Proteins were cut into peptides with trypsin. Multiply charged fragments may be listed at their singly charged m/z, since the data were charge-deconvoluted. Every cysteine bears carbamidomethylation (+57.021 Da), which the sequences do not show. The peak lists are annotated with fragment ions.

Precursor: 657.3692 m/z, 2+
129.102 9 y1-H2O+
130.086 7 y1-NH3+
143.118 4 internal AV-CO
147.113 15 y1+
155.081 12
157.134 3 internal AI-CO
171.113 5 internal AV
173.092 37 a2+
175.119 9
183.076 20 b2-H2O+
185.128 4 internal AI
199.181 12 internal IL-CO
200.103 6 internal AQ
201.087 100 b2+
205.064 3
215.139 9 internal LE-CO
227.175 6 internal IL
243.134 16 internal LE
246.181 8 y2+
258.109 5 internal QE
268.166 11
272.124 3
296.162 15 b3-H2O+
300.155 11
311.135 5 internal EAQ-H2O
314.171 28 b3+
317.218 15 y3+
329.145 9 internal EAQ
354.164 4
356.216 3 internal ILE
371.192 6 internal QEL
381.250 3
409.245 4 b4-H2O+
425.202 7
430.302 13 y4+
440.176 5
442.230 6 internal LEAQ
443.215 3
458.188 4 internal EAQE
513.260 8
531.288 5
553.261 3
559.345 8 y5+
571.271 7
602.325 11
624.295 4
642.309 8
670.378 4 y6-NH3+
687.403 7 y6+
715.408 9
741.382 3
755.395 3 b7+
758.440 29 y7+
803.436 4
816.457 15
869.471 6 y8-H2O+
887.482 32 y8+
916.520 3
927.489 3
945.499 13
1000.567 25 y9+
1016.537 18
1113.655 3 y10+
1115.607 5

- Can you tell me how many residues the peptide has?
  Its length is 12 residues.

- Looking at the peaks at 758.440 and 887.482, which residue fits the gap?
  The gap is 129.042, which matches glutamate (E), residue mass 129.043.

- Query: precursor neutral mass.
  It is 1312.724 Da, since (m/z − 1.00728) × 2 gives that value.

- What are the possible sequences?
  EAILEAQELAVK
Conf.: 99%
Other candidates: none

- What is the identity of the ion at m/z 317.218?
  The annotation at m/z 317.218 is y3+, which stands for the last 3 residues (AVK), charge 1+.